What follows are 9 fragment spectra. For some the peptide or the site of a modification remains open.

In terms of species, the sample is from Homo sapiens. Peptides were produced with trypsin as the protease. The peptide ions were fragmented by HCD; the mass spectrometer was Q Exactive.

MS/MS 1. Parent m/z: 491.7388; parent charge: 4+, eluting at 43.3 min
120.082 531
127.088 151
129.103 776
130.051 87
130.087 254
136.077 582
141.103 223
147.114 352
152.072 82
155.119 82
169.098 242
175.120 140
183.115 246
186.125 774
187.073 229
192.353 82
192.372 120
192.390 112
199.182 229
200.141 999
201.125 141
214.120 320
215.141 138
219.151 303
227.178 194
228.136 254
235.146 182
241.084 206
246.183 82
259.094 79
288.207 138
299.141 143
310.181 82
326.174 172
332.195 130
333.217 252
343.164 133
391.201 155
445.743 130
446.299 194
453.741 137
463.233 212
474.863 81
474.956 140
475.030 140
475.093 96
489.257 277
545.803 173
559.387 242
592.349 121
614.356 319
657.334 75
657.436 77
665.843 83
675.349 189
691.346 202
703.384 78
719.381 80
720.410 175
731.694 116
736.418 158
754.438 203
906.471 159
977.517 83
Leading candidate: NVESGEEELASKLDH[Oxidation]YK 0.70
Interpreted peaks: 147.114 is y_1 +K; 310.181 is y_2 +Y; 463.233 is y_3 +H[Oxidation]; 691.346 is y_5 +LD; 906.471 is y_7 +SK; 453.741 is y_7++; 977.517 is y_8 +A; 489.257 is y_8++; 545.803 is y_9++ +L; 214.120 is b_2 +NV; 343.164 is b_3 +E; 129.103 is y_1-H2O; 130.087 is y_1-NH3; 665.843 is y_11-H2O++; 186.125 is a_2; 136.077 is imm. Y

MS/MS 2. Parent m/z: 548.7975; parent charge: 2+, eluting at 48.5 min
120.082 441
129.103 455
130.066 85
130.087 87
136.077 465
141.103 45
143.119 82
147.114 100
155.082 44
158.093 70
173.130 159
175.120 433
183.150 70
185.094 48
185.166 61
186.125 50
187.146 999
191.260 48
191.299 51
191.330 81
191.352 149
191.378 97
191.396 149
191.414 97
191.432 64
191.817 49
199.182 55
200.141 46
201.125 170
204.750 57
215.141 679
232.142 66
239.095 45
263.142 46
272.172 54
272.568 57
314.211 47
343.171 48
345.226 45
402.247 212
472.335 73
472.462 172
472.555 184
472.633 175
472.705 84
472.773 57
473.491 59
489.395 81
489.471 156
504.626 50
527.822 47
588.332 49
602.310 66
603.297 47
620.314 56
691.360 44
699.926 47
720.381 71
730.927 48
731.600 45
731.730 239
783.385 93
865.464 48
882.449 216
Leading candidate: TIVYW[Dioxidation]GIGR 0.90
Interpreted peaks: 175.120 is y_1 +R; 232.142 is y_2 +G; 345.226 is y_3 +I; 402.247 is y_4 +G; 620.314 is y_5 +W[Dioxidation]; 783.385 is y_6 +Y; 882.449 is y_7 +V; 215.141 is b_2 +TI; 314.211 is b_3 +V; 158.093 is y_1-NH3; 603.297 is y_5-NH3; 187.146 is a_2; 263.142 is int. VY; 136.077 is imm. Y

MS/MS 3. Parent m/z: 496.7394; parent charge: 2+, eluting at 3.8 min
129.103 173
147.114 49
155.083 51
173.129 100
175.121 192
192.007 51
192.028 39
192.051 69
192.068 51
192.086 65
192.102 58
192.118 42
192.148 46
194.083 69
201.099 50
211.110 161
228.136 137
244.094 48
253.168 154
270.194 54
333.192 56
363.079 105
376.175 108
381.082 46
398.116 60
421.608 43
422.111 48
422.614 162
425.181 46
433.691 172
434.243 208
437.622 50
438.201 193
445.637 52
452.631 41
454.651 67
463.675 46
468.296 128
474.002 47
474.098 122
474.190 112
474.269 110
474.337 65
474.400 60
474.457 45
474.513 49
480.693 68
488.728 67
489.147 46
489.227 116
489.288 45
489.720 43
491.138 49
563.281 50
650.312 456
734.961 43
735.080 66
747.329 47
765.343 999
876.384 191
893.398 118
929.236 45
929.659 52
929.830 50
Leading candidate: VQDSETTGR 0.99
Interpreted peaks: 175.121 is y_1 +R; 333.192 is y_3 +TG; 434.243 is y_4 +T; 563.281 is y_5 +E; 650.312 is y_6 +S; 765.343 is y_7 +D; 893.398 is y_8 +Q; 228.136 is b_2 +VQ; 747.329 is y_7-H2O; 876.384 is y_8-NH3; 438.201 is y_8-H2O++; 211.110 is b_2-NH3; 244.094 is int. QD

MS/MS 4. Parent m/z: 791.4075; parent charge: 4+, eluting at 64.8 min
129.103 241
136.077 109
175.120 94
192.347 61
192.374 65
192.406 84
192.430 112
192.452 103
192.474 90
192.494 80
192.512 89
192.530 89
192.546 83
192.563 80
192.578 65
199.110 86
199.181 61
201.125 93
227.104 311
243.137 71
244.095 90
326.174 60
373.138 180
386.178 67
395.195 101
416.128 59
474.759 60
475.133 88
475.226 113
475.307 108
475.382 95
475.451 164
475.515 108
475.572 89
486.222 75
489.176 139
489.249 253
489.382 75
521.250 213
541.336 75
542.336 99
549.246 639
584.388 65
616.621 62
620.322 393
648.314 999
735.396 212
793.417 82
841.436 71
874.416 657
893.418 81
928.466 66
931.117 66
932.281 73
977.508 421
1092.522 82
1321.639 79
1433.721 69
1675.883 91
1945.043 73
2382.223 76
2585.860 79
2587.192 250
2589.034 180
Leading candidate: RDNYVPEVSALDQEIIEVDPDTKEM[Oxidation]LK 0.35
Interpreted peaks: 977.508 is y_8; 489.249 is y_8++; 1092.522 is y_9 +D; 1433.721 is y_12 +IEV; 386.178 is b_3 +RDN; 549.246 is b_4 +Y; 648.314 is b_5 +V; 874.416 is b_7 +PE; 129.103 is y_1-H2O; 521.250 is a_4; 620.322 is a_5; 326.174 is int. VPE; 373.138 is int. DQE; 486.222 is int. LDQE; 136.077 is imm. Y

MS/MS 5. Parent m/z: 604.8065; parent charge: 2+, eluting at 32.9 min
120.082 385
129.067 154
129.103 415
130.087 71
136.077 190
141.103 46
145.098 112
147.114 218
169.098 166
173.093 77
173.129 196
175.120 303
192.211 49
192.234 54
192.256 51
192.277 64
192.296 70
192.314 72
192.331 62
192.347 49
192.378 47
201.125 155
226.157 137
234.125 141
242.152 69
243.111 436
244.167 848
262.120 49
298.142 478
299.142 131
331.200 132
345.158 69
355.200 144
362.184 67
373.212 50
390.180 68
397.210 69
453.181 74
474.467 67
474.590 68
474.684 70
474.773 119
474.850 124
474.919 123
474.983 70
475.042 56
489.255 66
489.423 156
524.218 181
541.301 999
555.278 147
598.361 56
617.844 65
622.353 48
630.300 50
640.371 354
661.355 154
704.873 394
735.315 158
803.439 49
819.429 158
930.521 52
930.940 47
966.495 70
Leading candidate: no peptide assigned

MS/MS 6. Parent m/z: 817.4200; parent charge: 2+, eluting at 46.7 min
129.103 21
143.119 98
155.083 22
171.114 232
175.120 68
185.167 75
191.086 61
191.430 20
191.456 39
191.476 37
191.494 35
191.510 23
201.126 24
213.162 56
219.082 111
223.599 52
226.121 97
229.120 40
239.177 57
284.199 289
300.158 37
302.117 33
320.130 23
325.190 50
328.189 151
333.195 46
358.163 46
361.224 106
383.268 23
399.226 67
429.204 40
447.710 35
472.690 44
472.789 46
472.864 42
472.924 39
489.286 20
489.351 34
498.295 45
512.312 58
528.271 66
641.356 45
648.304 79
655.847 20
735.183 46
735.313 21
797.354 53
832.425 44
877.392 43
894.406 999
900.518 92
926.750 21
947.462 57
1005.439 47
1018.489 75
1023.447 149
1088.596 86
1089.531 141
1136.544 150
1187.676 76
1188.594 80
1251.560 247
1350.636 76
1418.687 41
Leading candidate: AVLVDLEPGTM[Dioxidation]DSVR 0.85
Interpreted peaks: 175.120 is y_1 +R; 361.224 is y_3 +SV; 797.354 is y_7; 894.406 is y_8 +P; 447.710 is y_8++; 1023.447 is y_9 +E; 1136.544 is y_10 +L; 1251.560 is y_11 +D; 1350.636 is y_12 +V; 171.114 is b_2 +AV; 284.199 is b_3 +L; 383.268 is b_4 +V; 498.295 is b_5 +D; 1005.439 is y_9-H2O; 143.119 is a_2; 155.083 is int. PG; 185.167 is int. VL-CO; 201.126 is int. DL-CO; 213.162 is int. VL; 229.120 is int. DL; 328.189 is int. LVD; 358.163 is int. DLE

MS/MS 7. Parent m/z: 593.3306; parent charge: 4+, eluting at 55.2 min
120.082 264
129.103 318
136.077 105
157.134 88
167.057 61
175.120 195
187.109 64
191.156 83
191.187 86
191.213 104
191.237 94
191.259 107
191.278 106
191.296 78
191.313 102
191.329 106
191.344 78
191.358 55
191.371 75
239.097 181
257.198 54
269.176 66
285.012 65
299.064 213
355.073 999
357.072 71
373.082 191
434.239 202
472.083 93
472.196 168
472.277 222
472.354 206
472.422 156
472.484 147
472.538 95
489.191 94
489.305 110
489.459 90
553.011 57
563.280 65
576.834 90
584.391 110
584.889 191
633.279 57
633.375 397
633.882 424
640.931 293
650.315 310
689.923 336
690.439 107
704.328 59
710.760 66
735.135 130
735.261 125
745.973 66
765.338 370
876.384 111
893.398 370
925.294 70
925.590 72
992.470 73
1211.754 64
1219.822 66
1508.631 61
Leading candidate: KKKPPVS[Phospho]PPLLLVQDSETTGR 0.90
Interpreted peaks: 175.120 is y_1 +R; 434.239 is y_4 +TTG; 563.280 is y_5 +E; 650.315 is y_6 +S; 765.338 is y_7 +D; 893.398 is y_8 +Q; 992.470 is y_9 +V; 257.198 is b_2 +KK; 129.103 is b_2++; 576.834 is b_10++; 633.375 is b_11++ +L; 689.923 is b_12++ +L; 876.384 is y_8-NH3; 584.391 is b_11-H3PO4++; 640.931 is b_12-H3PO4++; 633.882 is b_11++ isotope

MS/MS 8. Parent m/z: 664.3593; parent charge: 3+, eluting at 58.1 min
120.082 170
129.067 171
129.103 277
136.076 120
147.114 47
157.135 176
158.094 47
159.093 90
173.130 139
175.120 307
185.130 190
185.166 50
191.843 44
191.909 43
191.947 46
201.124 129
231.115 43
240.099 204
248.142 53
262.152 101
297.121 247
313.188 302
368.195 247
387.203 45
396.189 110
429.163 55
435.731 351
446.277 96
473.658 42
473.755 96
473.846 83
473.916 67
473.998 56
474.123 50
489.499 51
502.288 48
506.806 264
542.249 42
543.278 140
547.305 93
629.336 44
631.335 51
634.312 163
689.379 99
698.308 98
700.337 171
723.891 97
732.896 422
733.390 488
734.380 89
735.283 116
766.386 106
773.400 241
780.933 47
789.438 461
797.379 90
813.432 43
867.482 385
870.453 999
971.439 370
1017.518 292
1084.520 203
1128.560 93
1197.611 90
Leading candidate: EQGVLSFW[Dioxidation]RGNLANVIR 0.40
Interpreted peaks: 175.120 is y_1 +R; 506.806 is y_9++; 689.379 is y_11++ +FW[Dioxidation]; 732.896 is y_12++ +S; 789.438 is y_13++ +L; 867.482 is y_15++ +GV; 158.094 is y_1-NH3; 723.891 is y_12-H2O++; 240.099 is b_2-H2O; 297.121 is b_3-H2O; 396.189 is b_4-H2O; 120.082 is imm. F; 159.093 is imm. W

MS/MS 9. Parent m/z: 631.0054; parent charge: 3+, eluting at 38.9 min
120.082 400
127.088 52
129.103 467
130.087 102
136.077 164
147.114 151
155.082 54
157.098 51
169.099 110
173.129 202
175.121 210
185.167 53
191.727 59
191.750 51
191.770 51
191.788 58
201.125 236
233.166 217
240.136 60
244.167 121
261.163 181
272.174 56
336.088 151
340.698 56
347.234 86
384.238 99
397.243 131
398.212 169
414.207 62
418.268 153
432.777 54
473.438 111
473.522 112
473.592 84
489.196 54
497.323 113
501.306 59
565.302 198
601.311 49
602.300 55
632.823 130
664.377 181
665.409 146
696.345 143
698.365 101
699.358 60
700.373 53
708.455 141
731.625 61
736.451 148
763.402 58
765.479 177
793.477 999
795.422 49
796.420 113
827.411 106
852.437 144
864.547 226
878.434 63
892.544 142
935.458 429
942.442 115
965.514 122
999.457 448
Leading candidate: LNRLPAAGVGDM[Dioxidation]VM[Oxidation]ATVK 0.90
Interpreted peaks: 147.114 is y_1 +K; 347.234 is y_3 +TV; 418.268 is y_4 +A; 565.302 is y_5 +M[Oxidation]; 664.377 is y_6 +V; 827.411 is y_7 +M[Dioxidation]; 414.207 is y_7++; 942.442 is y_8 +D; 999.457 is y_9 +G; 384.238 is b_3 +LNR; 497.323 is b_4 +L; 665.409 is b_6 +PA; 736.451 is b_7 +A; 793.477 is b_8 +G; 397.243 is b_8++; 892.544 is b_9 +V; 129.103 is y_1-H2O; 130.087 is y_1-NH3; 201.125 is y_4-NH3++; 501.306 is y_5-CH4SO; 878.434 is y_8-CH4SO; 935.458 is y_9-CH4SO; 708.455 is a_7; 765.479 is a_8; 864.547 is a_9; 240.136 is int. PAA; 336.088 is int. GDM[Dioxidation]